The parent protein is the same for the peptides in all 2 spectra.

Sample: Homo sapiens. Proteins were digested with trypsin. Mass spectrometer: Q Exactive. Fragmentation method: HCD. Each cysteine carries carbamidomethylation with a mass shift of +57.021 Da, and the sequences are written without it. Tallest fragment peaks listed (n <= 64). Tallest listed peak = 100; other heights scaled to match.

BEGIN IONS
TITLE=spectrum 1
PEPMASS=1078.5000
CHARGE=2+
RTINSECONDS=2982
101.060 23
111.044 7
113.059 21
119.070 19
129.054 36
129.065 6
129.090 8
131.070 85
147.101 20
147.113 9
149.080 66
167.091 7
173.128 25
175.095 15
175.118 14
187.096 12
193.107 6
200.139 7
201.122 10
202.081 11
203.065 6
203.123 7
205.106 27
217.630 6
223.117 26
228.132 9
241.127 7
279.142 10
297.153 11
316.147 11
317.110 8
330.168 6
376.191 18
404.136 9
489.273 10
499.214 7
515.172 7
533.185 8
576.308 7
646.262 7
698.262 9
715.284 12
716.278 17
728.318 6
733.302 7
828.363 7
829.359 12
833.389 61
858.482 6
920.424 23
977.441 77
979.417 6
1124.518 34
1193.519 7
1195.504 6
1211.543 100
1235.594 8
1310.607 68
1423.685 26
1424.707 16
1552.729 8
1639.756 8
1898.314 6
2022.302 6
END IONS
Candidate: SIDSNSEIVSFGSPCSINSR - 99%
Labelled peaks: 173.13 is a2; 175.12 is y1; 200.14 is int IN-28; 201.12 is b2; 202.08 is int SN; 203.07 is int DS; 228.13 is int IN; 316.15 is b3; 317.11 is int DSN; 376.19 is y3; 404.14 is int DSNS; 489.27 is y4; 499.21 is b5-18; 576.31 is y5; 715.28 is b7-18; 716.28 is b7-17; 733.30 is b7; 828.36 is b8-18; 829.36 is b8-17; 833.39 is y7; 920.42 is y8; 977.44 is y9; 1124.52 is y10; 1193.52 is y11-18; 1211.54 is y11; 1310.61 is y12; 1423.69 is y13; 1552.73 is y14; 1639.76 is y15

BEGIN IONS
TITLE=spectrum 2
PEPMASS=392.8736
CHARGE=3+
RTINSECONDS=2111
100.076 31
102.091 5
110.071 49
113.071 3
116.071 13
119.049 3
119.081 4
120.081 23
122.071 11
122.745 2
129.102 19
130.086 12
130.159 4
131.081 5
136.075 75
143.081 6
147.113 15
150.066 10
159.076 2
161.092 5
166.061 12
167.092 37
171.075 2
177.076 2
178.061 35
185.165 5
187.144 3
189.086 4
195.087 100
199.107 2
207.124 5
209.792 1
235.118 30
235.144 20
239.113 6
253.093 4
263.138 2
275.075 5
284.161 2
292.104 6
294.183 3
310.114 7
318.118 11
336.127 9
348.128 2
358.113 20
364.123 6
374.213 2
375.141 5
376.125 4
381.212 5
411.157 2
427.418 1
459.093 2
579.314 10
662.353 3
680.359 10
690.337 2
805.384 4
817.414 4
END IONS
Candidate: VYPHTPTSFK - 99%
Labelled peaks: 110.07 is immonium H; 120.08 is immonium F; 129.10 is y1-18; 130.09 is y1-17; 136.08 is immonium Y; 147.11 is y1; 235.14 is a2; 263.14 is b2; 294.18 is y2; 381.21 is y3; 579.31 is y5; 662.35 is y6-18; 680.36 is y6; 817.41 is y7

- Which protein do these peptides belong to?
  Leukemia inhibitory factor receptor (LIFR, P42702).

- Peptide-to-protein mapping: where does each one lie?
  VYPHTPTSFK (431-440), SIDSNSEIVSFGSPCSINSR (1047-1066).

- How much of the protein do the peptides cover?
  Of the 1097 residues in the protein, the peptides cover 30, or 3%.